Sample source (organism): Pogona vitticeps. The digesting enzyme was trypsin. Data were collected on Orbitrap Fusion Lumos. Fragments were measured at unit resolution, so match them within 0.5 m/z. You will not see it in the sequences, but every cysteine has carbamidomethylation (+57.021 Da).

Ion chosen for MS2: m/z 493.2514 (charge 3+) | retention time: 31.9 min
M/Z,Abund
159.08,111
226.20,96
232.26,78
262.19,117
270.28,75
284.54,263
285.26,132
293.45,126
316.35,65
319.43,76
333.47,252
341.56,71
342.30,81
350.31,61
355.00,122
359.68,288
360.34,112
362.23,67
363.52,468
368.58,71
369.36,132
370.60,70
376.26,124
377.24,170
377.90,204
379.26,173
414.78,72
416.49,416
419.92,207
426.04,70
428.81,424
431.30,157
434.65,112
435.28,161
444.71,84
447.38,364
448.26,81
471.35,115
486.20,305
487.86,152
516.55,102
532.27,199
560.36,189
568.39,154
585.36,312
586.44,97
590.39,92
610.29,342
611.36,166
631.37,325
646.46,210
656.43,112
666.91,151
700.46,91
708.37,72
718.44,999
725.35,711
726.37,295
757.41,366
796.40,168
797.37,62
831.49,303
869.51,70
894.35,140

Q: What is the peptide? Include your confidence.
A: SVRKNPADYANDK (secure, 99%)

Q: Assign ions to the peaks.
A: 159.08 (a2) | 262.19 (y2) | 293.45 (b5^2) | 363.52 (y6^2) | 376.26 (y3) | 377.24 (b7^2) | 434.65 (b8^2) | 447.38 (y8^2 or y4) | 471.35 (b4) | 516.55 (b9^2) | 568.39 (y10^2 or b5-NH3) | 585.36 (b5) | 586.44 (b5+i) | 610.29 (y5) | 611.36 (y5+i) | 646.46 (y11^2) | 708.37 (y6-NH3) | 725.35 (y6) | 726.37 (y6+i) | 796.40 (y7) | 797.37 (y7+i)

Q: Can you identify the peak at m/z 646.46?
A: The m/z 646.46 peak is y11^2, meaning the last 11 residues (RKNPADYANDK), charge 2+.

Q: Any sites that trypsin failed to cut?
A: Missed cleavage count: 2; located after R3 and K4.